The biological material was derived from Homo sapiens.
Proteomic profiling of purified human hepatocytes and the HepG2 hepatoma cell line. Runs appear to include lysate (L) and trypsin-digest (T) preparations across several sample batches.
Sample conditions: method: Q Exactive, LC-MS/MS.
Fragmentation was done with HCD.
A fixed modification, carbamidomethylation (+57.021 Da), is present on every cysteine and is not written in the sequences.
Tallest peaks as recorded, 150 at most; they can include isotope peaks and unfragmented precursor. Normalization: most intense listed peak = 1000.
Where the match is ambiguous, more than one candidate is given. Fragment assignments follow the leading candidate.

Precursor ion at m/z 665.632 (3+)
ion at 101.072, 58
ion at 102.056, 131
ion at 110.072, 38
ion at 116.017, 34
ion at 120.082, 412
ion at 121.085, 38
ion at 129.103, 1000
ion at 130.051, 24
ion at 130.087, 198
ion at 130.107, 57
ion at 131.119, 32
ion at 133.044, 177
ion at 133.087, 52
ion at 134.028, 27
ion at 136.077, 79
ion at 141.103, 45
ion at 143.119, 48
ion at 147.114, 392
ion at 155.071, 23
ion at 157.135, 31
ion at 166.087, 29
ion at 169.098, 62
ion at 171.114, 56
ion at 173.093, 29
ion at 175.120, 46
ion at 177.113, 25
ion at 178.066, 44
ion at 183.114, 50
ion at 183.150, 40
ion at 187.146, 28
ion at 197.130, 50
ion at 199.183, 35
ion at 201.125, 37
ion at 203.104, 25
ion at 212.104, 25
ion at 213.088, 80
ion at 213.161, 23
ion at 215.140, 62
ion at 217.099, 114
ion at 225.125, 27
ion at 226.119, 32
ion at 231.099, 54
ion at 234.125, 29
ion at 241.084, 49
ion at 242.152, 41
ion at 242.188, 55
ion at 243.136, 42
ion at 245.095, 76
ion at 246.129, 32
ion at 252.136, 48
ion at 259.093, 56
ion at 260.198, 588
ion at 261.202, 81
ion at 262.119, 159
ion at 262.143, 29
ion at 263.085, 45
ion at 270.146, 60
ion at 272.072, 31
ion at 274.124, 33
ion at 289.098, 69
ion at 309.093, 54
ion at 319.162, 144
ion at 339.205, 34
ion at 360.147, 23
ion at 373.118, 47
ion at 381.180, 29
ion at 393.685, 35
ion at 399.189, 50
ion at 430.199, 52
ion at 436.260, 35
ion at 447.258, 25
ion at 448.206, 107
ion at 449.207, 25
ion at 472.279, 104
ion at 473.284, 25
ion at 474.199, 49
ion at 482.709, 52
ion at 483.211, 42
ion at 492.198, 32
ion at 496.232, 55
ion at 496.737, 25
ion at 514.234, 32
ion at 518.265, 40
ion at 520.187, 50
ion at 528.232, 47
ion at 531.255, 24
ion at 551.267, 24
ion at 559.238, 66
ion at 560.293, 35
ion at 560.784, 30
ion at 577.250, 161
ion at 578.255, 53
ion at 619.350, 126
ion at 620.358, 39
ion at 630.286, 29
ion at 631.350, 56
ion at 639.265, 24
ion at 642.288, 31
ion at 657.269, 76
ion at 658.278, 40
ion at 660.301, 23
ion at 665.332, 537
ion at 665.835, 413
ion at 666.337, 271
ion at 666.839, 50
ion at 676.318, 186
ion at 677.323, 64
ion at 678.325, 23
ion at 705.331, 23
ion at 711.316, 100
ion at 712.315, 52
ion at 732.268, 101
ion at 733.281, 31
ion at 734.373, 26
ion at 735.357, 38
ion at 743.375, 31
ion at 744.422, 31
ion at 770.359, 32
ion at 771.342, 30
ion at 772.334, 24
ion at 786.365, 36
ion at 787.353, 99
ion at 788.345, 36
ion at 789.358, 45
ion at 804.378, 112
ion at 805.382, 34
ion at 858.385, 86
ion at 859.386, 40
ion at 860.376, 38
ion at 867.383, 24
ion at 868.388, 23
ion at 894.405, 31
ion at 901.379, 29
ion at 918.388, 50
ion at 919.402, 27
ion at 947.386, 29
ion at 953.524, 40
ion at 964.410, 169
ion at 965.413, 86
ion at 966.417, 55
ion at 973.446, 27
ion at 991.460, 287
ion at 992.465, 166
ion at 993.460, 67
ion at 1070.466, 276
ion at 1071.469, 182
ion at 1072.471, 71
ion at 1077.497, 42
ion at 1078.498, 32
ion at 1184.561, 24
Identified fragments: 101.072 immonium Q; 102.056 immonium E; 120.082 immonium F; 121.085 immonium F iso1; 129.103 y1-18; 130.087 y1-17; 130.107 y1-18 iso1; 133.044 immonium C(cam); 147.114 y1; 234.125 a2; 245.095 b2-17; 252.136 int PAT-18; 262.119 b2; 262.143 y2; 270.146 int PAT; 319.162 y3; 393.685 y7-18^2; 399.189 int PATE; 430.199 y4-18; 448.206 y4; 449.207 y4 iso1; 474.199 y8-17^2; 482.709 y8^2; 483.211 y8^2 iso1; 514.234 b5-17; 528.232 int PATEE; 531.255 b5; 559.238 y5-18; 577.250 y5; 578.255 y5 iso1; 642.288 b6-18; 660.301 b6; 676.318 y6; 677.323 y6 iso1; 678.325 y6 iso2; 771.342 b7-18; 786.365 y7-18; 787.353 y7-17; 804.378 y7; 805.382 y7 iso1; 858.385 y15-18^2; 867.383 y15^2; 918.388 b8; 947.386 y8-17; 964.410 y8; 965.413 y8 iso1; 966.417 y8 iso2; 1077.497 y9; 1078.498 y9 iso1
Candidate: FNPATEEELCQVEEGDK
How sure: 0.99
Mods: only the fixed ones
Molecular formula: C83H127N21O34S
Matched intensity: 43%
Backbone bonds with an ion: 12 of 16
Source protein: Aldehyde dehydrogenase 1A1 (ALDH1A1, P00352)
Species: Homo sapiens
Order not shown by the fragments: F1-N2, P3-T5